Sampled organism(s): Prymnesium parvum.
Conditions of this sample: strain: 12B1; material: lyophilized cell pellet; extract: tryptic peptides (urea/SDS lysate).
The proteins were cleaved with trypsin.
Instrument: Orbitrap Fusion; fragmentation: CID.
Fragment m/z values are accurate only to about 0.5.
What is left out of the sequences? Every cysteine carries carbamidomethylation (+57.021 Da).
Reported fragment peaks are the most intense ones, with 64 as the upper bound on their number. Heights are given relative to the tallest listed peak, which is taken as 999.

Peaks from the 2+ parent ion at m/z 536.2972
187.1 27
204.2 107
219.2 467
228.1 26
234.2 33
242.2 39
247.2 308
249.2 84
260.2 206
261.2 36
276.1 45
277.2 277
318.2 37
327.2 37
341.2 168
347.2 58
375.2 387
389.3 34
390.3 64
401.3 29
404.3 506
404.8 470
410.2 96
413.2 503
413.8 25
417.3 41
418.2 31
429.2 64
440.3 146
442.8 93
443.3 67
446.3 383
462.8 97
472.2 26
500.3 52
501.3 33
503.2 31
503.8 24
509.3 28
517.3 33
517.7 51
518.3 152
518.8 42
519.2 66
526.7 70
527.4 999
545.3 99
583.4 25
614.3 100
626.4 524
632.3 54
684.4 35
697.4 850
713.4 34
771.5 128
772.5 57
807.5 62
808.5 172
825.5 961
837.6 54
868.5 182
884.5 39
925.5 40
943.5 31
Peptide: FVQAVSVHGK (confidence 0.99)
PTMs: none
Chemical formula: C49H78N14O13
Calculated mass: 1070.5873 Da
Error: -6.9 ppm
Matched intensity: 58%
Bonds covered: 9 of 9
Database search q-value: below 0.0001
Source protein: Coronin (AB1Y20_001373, A0AB34KBU8)
Residues: 106-115
Species: Prymnesium parvum
Neutral mass: 1070.580 Da
Fragment ions: [(825.5, "y8"), (697.4, "y7"), (626.4, "y6"), (413.2, "y8^2"), (219.2, "a2"), (375.2, "b3"), (446.3, "b4"), (247.2, "b2"), (868.5, "b8"), (808.5, "y8-17"), (341.2, "y3"), (440.3, "y4"), (204.2, "y2"), (614.3, "b6-18"), (545.3, "b5"), (462.8, "y9^2"), (429.2, "b4-17"), (807.5, "y8-18"), (347.2, "a3"), (632.3, "b6"), (925.5, "b9"), (713.4, "b7-18"), (509.3, "y5-18"), (187.1, "y2-17")]